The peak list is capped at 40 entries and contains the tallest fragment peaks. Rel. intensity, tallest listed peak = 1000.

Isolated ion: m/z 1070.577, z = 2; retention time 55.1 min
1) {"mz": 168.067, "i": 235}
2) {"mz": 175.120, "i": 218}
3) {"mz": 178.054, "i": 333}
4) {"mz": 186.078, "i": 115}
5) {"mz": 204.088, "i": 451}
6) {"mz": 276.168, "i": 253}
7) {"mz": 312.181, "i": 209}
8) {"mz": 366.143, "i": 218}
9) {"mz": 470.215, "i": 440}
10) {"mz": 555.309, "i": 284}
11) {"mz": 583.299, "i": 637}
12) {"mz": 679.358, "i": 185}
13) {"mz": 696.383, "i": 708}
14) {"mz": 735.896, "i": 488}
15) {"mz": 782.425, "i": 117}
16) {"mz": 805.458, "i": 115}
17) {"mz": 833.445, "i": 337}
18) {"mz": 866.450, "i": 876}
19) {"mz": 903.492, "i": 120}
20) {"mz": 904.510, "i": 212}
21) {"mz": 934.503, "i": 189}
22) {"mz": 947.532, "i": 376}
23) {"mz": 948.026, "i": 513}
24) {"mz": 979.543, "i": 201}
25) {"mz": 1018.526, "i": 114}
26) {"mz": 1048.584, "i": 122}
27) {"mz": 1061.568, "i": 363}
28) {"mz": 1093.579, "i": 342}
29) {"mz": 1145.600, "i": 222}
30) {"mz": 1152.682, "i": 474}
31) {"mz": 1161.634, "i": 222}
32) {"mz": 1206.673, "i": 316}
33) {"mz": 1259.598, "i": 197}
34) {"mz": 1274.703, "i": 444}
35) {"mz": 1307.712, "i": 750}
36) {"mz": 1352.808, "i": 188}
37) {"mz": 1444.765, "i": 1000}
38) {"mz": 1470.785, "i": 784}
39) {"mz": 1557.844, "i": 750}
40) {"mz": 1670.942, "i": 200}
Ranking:
1) GFQHLLHTLNLPGHGLETR, 99%
Calculated mass: 2139.1338 Da | Matched intensity: 62% | Bond coverage: 11 of 18 | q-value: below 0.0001 | Source protein: Kallistatin (SERPINA4, P29622) | Protein positions: 120-138 | Organism: Homo sapiens | Neutral mass: 2139.139 Da | Order taken from the database: G1-Q3, P12-E17
Peak assignments: y1 175.120, y2 276.168, b4 470.215, a5 555.309, b5 583.299, b6-NH3 679.358, b6 696.383, b7 833.445, y8 866.450, y16^2 904.510, b8 934.503, y9 979.543, precursor-H2O^2 1061.568, y10 1093.579, b10 1161.634, y11 1206.673, b11 1274.703, y12 1307.712, y13 1444.765, y14 1557.844, y15 1670.942

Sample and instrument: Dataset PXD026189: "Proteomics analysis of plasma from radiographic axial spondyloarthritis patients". Species sampled: Homo sapiens. Plasma proteomics of biologic-naive axial spondyloarthritis patients before and during treatment with the TNF inhibitor adalimumab, sampled at baseline, day 3-5, week 2 and week 14. Patients were classified as responders or non-responders by ASAS20 at week 14 to find markers of treatment effect and response. Conditions of this sample: material: depleted plasma; treatment: adalimumab; clinical group: axial spondyloarthritis, non-responder. Proteins were cut into peptides with trypsin. MS instrument: Q Exactive HF.